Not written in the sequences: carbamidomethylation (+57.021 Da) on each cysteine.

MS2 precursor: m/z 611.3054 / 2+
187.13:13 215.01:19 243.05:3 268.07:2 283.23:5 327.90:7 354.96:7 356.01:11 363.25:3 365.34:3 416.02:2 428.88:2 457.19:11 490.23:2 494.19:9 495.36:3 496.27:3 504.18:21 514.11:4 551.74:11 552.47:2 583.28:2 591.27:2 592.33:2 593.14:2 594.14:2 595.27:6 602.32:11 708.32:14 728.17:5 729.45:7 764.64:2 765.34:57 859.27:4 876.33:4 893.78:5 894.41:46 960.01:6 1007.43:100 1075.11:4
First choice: TLLEGVDMTDK, firm, 99%
Molecular formula: C51H88N12O20S
Precursor error: +0.3 ppm
Bonds covered: 6 of 10
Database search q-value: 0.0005
Neutral mass: 1220.596 Da
Peaks accounted for: 1007.43 y9, 765.34 y7, 894.41 y8, 504.18 y9++, 215.01 b2, 708.32 y6, 187.13 a2, 551.74 y10-H2O++, 457.19 b4, 602.32 p-H2O++, 494.19 y4, 595.27 b6-H2O, 728.17 b7, 876.33 y8-H2O, 514.11 b5, 859.27 b8, 496.27 b5-H2O, 363.25 y3, 495.36 y4 13C, 591.27 y5-H2O

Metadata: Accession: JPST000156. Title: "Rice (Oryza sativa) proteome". Taxon: Oryza sativa. Recorded for this sample: material: undifferentiated cultured cells; extract: tryptic digest; fraction: SCX fraction 1. The peptides come from proteins digested with trypsin. Which instrument? LTQ Orbitrap. Fragment m/z values are accurate only to about 0.5.